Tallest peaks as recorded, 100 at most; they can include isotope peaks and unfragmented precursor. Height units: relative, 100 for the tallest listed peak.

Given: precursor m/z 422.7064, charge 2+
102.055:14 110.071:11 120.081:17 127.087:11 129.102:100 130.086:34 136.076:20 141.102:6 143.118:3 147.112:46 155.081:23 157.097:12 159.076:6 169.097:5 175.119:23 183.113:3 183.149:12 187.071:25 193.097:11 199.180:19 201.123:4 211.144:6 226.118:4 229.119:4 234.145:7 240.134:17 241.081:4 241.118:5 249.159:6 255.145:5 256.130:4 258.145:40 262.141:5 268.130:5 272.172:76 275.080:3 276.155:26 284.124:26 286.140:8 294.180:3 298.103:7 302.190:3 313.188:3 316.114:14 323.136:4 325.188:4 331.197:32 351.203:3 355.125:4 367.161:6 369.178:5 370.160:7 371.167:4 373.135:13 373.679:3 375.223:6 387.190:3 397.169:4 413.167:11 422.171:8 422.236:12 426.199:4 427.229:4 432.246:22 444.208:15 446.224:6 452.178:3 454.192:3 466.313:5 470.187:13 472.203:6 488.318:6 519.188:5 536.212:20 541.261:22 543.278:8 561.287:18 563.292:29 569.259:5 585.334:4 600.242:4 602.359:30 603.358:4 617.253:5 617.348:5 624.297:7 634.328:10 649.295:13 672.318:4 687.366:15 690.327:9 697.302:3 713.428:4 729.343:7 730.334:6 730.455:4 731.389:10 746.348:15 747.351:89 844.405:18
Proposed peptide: PGEEGVEK
Certainty: 0.99
Other contenders: -
PTMs: none
Chemical formula: C35H57N9O15
Mass error: +1.0 ppm
Neutral mass: 843.398 Da
Peptide ends: one end was not made by the enzyme
Matched peaks:
- 102.055: E immonium
- 127.087: a2
- 129.102: y1-H2O
- 130.086: y1-NH3
- 147.112: y1
- 155.081: b2
- 256.130: a3
- 258.145: y2-H2O
- 268.130: int. EGV-H2O
- 276.155: y2
- 284.124: b3
- 286.140: int. EGV
- 298.103: int. GEE-H2O
- 316.114: int. GEE
- 373.135: int. GEEG
- 375.223: y3
- 413.167: b4
- 432.246: y4
- 452.178: b5-H2O
- 470.187: b5
- 541.261: a6
- 543.278: y5-H2O
- 561.287: y5
- 569.259: b6
- 672.318: y6-H2O
- 690.327: y6
- 729.343: y7-H2O
- 747.351: y7
- 844.405: p

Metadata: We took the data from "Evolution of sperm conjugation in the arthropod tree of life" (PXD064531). The sample: organism: Cuerna striata; material: spermatostyles (pooled from several males); extract: SDS-PAGE gel slice, in-gel tryptic digest; fraction: gel slice 3. The protease used was trypsin. The instrument used was Orbitrap Fusion Lumos.